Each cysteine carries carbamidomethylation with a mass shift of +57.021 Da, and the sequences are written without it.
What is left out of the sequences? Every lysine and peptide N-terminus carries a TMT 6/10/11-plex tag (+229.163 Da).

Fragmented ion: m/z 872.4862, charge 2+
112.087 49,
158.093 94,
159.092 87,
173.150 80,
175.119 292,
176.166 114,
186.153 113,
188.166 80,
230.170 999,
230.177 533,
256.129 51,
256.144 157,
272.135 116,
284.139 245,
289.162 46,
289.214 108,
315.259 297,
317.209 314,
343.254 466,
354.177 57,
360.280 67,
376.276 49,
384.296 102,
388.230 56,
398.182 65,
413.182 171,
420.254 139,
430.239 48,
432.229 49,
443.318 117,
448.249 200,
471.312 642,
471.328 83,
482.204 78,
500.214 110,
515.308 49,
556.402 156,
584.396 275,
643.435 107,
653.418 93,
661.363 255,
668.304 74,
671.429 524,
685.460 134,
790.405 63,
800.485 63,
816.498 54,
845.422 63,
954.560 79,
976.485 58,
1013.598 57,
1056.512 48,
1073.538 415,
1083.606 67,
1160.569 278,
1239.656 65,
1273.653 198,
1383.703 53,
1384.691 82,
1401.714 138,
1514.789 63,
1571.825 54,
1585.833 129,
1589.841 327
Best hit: LQLSPWESSVVNR
Assignment confidence: confident, 99%
Modifications: only the fixed ones; Molecular formula: C75[13C]4H127N20[15N]O23; Calculated monoisotopic mass: 1742.9518 Da; Error: +3.5 ppm; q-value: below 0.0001; Source protein: Ensconsin (MAP7, Q14244); Position in protein: 216-228; Taxon: Homo sapiens; Observed mass: 1742.958 Da
Marked peaks:
112.09,immonium R-NH3
158.09,y1-NH3
159.09,immonium W
175.12,y1
230.17,intact tag
256.14,int(PW-CO)
272.14,y2-NH3
284.14,int(PW)
289.16,y2
315.26,a1
343.25,b1
388.23,y3
413.18,int(PWE)
443.32,a2
471.31,b2
500.21,int(SPWE)
556.40,a3
584.40,b3
643.44,a4
653.42,b4-H2O
661.36,y6
671.43,b4
790.41,y7
954.56,b6
976.49,y8
1056.51,y9-NH3
1073.54,y9
1083.61,b7
1160.57,y10
1239.66,b9-H2O
1273.65,y11
1383.70,y12-H2O
1384.69,y12-NH3
1401.71,y12

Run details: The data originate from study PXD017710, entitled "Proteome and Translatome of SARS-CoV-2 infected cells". Sample organism: Homo sapiens. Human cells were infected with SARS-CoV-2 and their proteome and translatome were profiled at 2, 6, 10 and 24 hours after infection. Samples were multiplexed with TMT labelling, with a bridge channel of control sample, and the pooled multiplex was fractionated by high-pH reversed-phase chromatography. Sample details: run type: fraction series; material: cells; fraction: 6. Peptides were produced with trypsin as the protease. Instrument: Q Exactive HF, HCD.